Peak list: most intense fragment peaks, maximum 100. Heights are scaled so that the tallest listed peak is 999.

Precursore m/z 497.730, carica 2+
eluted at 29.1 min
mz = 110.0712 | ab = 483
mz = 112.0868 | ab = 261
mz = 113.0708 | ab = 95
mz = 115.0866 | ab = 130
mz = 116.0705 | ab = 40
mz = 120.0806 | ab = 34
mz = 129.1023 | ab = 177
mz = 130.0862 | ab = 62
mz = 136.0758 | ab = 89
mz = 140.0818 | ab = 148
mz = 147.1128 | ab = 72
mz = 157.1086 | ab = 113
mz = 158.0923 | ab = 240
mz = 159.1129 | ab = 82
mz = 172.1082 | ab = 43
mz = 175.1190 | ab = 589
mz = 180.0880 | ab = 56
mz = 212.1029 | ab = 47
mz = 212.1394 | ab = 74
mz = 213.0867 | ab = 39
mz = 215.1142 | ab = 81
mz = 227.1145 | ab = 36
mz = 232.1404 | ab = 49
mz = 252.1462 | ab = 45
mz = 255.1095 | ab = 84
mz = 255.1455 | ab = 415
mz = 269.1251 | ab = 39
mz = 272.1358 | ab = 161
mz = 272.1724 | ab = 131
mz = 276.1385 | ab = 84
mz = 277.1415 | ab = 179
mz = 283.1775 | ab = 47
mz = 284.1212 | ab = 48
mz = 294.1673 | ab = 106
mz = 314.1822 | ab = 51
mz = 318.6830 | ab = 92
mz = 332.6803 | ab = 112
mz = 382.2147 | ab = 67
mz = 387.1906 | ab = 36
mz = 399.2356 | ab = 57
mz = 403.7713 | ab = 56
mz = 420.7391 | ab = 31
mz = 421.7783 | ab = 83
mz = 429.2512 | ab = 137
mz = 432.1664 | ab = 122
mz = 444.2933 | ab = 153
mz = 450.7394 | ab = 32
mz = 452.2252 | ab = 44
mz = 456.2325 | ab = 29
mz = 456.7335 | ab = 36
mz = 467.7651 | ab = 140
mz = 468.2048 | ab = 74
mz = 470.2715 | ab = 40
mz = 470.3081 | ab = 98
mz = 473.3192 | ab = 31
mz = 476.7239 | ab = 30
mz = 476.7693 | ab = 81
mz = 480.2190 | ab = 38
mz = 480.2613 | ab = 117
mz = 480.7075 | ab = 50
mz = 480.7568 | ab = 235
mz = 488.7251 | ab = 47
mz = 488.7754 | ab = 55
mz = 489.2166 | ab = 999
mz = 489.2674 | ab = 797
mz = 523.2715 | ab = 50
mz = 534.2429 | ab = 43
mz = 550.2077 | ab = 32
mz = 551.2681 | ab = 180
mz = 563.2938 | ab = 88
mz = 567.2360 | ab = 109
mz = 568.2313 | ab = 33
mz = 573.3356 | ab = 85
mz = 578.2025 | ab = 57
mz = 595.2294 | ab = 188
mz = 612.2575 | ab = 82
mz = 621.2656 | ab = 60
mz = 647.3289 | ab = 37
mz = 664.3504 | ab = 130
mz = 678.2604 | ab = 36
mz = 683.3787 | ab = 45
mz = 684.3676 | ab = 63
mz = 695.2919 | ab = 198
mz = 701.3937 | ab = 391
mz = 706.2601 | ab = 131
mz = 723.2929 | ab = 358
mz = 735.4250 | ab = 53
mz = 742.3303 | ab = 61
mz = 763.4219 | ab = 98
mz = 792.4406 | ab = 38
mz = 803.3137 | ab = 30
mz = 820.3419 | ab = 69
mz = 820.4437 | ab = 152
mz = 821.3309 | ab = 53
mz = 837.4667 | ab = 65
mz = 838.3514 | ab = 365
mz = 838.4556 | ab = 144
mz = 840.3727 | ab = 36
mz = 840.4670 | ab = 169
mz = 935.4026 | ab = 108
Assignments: 175.1190 [y1 +R], 272.1724 [y2 +P], 563.2938 [y4 +YQ], 838.3514 [y6 +DC(cam)], 272.1358 [b2 +RD], 432.1664 [b3 +C(cam)], 595.2294 [b4 +Y], 723.2929 [b5 +Q], 820.3419 [b6 +P], 157.1086 [y1-H2O], 158.0923 [y1-NH3], 255.1455 [y2-NH3], 821.3309 [y6-NH3], 255.1095 [b2-NH3], 578.2025 [b4-NH3], 706.2601 [b5-NH3], 803.3137 [b6-NH3], 567.2360 [a4], 695.2919 [a5], 488.7251 [prec-H2O^2], 489.2166 [prec-NH3^2], 112.0868 [imm R-NH3], 136.0758 [imm Y]
Proposed peptide: RDC(cam)YQPR - 99%
PTMs: carbamidomethylation on C3; Backbone bonds with an ion: 6 of 6; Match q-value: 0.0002; Precursor neutral mass: 993.445 Da; Specificity: one end was not made by the enzyme; Order not fixed by the main ion series: none

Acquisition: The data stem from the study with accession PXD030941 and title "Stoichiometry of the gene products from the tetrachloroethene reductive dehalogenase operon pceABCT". The sample was sourced from Dehalobacter restrictus. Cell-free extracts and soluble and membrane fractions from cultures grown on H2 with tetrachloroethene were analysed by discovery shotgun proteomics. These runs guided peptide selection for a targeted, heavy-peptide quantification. Sonication lysis, ultracentrifugation into soluble and membrane fractions, RapiGest, reduction/alkylation, Trypsin/LysC digestion, C18 stage tip; nanoLC C18 150 min gradient on Orbitrap Exploris 480, DDA top10 HCD. Protein cleavage by trypsin. Fragmentation was carried out by HCD, with Orbitrap Exploris 480 as the instrument.